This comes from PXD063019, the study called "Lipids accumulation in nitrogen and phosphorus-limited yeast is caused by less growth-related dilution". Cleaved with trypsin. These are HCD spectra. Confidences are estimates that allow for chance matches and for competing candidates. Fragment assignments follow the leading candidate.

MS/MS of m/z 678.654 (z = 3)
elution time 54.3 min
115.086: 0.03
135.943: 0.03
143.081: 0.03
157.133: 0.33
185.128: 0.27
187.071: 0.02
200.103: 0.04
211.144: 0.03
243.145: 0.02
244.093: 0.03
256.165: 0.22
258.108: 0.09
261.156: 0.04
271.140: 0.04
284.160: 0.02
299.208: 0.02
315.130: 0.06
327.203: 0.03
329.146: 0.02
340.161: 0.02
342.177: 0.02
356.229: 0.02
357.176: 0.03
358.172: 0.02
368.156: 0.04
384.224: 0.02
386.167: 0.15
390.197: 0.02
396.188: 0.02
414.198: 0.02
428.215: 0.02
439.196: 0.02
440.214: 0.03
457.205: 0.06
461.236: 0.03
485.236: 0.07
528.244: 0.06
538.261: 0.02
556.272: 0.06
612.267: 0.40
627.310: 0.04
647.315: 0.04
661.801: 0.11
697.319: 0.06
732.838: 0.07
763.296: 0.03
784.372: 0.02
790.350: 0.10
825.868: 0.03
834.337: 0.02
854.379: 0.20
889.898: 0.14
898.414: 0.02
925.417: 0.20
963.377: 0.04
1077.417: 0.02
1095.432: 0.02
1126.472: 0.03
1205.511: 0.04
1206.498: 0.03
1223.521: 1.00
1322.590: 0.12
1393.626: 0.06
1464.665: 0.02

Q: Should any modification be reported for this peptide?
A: Yes, the peptide carries N-ethylmaleimide on C12.

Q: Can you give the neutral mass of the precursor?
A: 2032.940 Da. Working: subtract the proton mass 1.00728 from the m/z, then multiply by 3.

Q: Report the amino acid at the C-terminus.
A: Residue: lysine (K).

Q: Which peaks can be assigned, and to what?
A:
- 261.156: y3 +GGK
- 390.197: y4 +E
- 461.236: y5 +A
- 647.315: y6 +W
- 784.372: y7 +H
- 898.414: y8 +N
- 1126.472: y9 +C(+125.05)
- 1223.521: y10 +P
- 612.267: y10²⁺
- 1322.590: y11 +V
- 661.801: y11²⁺
- 1393.626: y12 +A
- 697.319: y12²⁺
- 1464.665: y13 +A
- 732.838: y13²⁺
- 790.350: y14²⁺ +D
- 825.868: y15²⁺ +A
- 854.379: y16²⁺ +G
- 889.898: y17²⁺ +A
- 925.417: y18²⁺ +A
- 185.128: b2 +AL
- 256.165: b3 +A
- 327.203: b4 +A
- 384.224: b5 +G
- 243.145: y3-H2O
- 1205.511: y10-H2O
- 1206.498: y10-NH3
- 157.133: a2
- 299.208: a4
- 356.229: a5
- 115.086: int AA-CO
- 143.081: int AA
- 187.071: int AD
- 200.103: int AAG
- 244.093: int GAD
- 258.108: int ADA
- 271.140: int AAGA
- 315.130: int AGAD
- 329.146: int ADAA
- 357.176: int DAAV
- 763.296: int PC(+125.05)NHW
- 834.337: int PC(+125.05)NHWA

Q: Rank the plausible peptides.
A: ALAAGADAAVPC(+125.05)NHWAEGGK
Confidence in the match: 99%
Lower-ranked matches: none found